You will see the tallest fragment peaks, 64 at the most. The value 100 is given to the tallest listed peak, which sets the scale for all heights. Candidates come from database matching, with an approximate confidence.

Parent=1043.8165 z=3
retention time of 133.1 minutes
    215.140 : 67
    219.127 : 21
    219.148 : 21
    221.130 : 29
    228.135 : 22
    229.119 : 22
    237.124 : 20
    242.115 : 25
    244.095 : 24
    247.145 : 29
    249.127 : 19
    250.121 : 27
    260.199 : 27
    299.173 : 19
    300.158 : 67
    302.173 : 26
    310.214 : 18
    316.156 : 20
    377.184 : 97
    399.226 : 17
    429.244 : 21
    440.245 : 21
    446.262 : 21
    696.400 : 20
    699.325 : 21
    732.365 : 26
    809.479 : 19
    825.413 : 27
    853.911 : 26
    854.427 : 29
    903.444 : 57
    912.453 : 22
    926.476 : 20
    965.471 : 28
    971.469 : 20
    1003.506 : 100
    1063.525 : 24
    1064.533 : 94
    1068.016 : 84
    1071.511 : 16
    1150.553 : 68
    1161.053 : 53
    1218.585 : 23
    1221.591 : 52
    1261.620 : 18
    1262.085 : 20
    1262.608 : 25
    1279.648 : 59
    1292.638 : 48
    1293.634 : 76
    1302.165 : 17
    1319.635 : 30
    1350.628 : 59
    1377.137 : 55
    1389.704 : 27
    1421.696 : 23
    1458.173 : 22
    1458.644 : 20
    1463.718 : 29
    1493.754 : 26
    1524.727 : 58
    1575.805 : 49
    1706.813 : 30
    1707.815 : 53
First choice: VNYDDSNWESLVNELEASHTTFTVSDR selected as M+1 [low]; VNYDDSN(+0.98)WESLVNELEASHTTFTVSDR [low]
Organism: Nematostella vectensis
Peak assignments (first sequence):
1003.506 → y(18)^2
377.184 → b(3)
1064.533 → y(9) iso1
1068.016 → y(19)^2
1150.553 → y(10)
1350.628 → y(12)
903.444 → y(16)^2
1161.053 → y(20)^2
1707.815 → y(15) iso1
1221.591 → y(11)
1706.813 → y(15)
1463.718 → y(13)
825.413 → y(7)
732.365 → y(13)^2
853.911 → y(15)^2
1063.525 → y(9)
1458.173 → y(25)^2
926.476 → y(8)
1261.620 → y(22)^2

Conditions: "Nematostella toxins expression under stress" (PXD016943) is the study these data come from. Sample species: Nematostella vectensis. Conditions of this sample: material: whole polyps (3 females pooled); strain: North Carolina population; treatment: control (20 °C, normal conditions). The peptides result from digestion with trypsin. Fragment spectra were generated by HCD and measured on Q Exactive.